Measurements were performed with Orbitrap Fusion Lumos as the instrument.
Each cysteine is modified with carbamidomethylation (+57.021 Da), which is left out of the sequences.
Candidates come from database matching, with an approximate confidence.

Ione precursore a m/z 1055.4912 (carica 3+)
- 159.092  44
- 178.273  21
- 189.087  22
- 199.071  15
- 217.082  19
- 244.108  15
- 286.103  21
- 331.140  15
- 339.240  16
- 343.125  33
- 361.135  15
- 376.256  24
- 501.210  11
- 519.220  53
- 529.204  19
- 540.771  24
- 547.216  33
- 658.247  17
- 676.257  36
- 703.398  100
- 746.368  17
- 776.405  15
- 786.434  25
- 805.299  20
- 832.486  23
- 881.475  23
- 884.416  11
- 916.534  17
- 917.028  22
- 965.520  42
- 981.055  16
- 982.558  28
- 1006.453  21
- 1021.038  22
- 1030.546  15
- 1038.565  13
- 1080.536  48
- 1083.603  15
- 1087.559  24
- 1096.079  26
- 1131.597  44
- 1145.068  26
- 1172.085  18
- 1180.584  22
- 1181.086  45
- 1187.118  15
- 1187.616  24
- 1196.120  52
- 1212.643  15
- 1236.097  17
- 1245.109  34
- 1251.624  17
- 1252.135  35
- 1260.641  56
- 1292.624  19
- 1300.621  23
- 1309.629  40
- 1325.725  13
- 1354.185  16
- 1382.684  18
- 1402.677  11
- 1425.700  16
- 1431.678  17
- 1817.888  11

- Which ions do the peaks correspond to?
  [(376.26, "y3 +TKK"), (703.40, "y6 +PTE"), (884.42, "y7 +T(+79.97)"), (1080.54, "y9 +PV"), (540.77, "y9++"), (776.41, "y13++"), (881.48, "y15++ +PI"), (965.52, "y17++ +PA"), (1087.56, "y19++ +DE"), (1145.07, "y20++ +D"), (1180.58, "y21++ +A"), (1245.11, "y22++ +E"), (1309.63, "y23++ +E"), (1402.68, "y24++ +W"), (217.08, "b2 +DT"), (361.14, "b4 +SG"), (547.22, "b5 +W"), (676.26, "b6 +E"), (805.30, "b7 +E"), (786.43, "y7-H3PO4"), (982.56, "y9-H3PO4"), (1083.60, "y10-H3PO4"), (1212.64, "y11-H3PO4"), (1292.62, "y11-H2O"), (1325.73, "y12-H3PO4"), (832.49, "y15-H3PO4++"), (916.53, "y17-H3PO4++"), (981.06, "y18-H3PO4++"), (1021.04, "y18-H2O++"), (1038.57, "y19-H3PO4++"), (1096.08, "y20-H3PO4++"), (1131.60, "y21-H3PO4++"), (1196.12, "y22-H3PO4++"), (1236.10, "y22-H2O++"), (1260.64, "y23-H3PO4++"), (1300.62, "y23-H2O++"), (1425.70, "y26-H3PO4++"), (199.07, "b2-H2O"), (286.10, "b3-H2O"), (343.13, "b4-H2O"), (529.20, "b5-H2O"), (658.25, "b6-H2O"), (189.09, "a2"), (519.22, "a5"), (244.11, "int. GW"), (331.14, "int. SGW"), (339.24, "int. PIK"), (159.09, "imm. W"), (917.03, "y17-H3PO4++ isotope"), (1181.09, "y21++ isotope")]

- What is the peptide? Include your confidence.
  DTSGWEEADDEPAPIKIETPVT(+79.97)PTETKK
Estimated confidence: almost certain, 99%